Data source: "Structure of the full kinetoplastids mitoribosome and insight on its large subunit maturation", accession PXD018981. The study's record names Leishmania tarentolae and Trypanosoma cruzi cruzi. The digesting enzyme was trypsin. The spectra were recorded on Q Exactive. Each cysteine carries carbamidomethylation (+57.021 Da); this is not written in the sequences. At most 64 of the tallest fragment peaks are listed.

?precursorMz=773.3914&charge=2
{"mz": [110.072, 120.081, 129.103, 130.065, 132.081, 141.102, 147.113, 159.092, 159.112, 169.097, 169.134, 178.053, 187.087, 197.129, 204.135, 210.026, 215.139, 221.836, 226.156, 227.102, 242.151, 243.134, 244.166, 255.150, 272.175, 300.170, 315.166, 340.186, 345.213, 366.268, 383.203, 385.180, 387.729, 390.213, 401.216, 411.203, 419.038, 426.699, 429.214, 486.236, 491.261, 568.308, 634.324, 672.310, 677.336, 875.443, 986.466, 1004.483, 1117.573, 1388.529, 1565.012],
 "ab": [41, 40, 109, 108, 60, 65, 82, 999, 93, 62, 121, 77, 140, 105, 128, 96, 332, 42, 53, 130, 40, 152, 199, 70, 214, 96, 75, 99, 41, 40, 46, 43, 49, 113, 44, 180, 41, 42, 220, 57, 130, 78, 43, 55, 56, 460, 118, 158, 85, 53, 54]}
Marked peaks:
* 147.11 = y1 +K
* 204.14 = y2 +G
* 390.21 = y3 +W
* 491.26 = y4 +T
* 677.34 = y5 +W
* 875.44 = y7 +PT
* 1004.48 = y8 +E
* 1117.57 = y9 +L
* 243.13 = b2 +EI
* 429.21 = b3 +W
* 129.10 = y1-H2O
* 986.47 = y8-H2O
* 411.20 = b3-H2O
* 215.14 = a2
* 401.22 = a3
* 227.10 = int EP
* 272.18 = int IW-CO
* 300.17 = int IW
* 340.19 = int LEP
* 486.24 = int PTWT
* 672.31 = int PTWTW
* 159.09 = imm(W)
Proposed peptide: EIWLEPTWTWGK
Estimated probability: 0.99
Other contenders: nothing close
PTMs: none; Elemental formula: C76H104N16O19; Calculated mass: 1544.7664 Da; Precursor mass error: +1.2 ppm; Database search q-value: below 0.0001; Neutral mass: 1544.768 Da; Stretches of unproven order: E1-I2, P6-T7